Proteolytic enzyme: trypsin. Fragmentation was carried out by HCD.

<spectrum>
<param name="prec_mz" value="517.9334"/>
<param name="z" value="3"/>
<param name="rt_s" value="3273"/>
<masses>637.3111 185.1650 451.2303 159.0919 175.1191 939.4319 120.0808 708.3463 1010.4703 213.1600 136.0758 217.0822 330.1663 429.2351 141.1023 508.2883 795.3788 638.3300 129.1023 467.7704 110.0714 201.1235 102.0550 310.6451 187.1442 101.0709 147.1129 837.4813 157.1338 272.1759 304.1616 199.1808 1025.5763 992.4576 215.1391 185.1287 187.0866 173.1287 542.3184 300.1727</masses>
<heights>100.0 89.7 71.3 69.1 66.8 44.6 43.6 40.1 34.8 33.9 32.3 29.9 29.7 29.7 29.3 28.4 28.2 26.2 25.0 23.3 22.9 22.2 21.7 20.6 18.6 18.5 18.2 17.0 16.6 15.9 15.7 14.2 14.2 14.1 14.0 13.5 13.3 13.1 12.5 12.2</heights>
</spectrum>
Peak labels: 175.12 = y1 +R; 304.16 = y2 +E; 451.23 = y3 +F; 637.31 = y4 +W; 708.35 = y5 +A; 795.38 = y6 +S; 939.43 = y8 +GS; 1010.47 = y9 +A; 213.16 = b2 +VI; 429.24 = b4 +TD; 542.32 = b5 +I; 310.65 = y4-NH3++; 992.46 = y9-H2O; 185.17 = a2; 157.13 = int IA-CO; 185.13 = int IA; 187.14 = int IT-CO; 215.14 = int IT; 217.08 = int TD; 330.17 = int ITD; 102.06 = imm E; 120.08 = imm F; 159.09 = imm W
Candidate: VITDIAGSSAWFER (near certain, 99%)
Modifications: none | Mass error: +3.5 ppm | Bonds covered: 10 of 13 | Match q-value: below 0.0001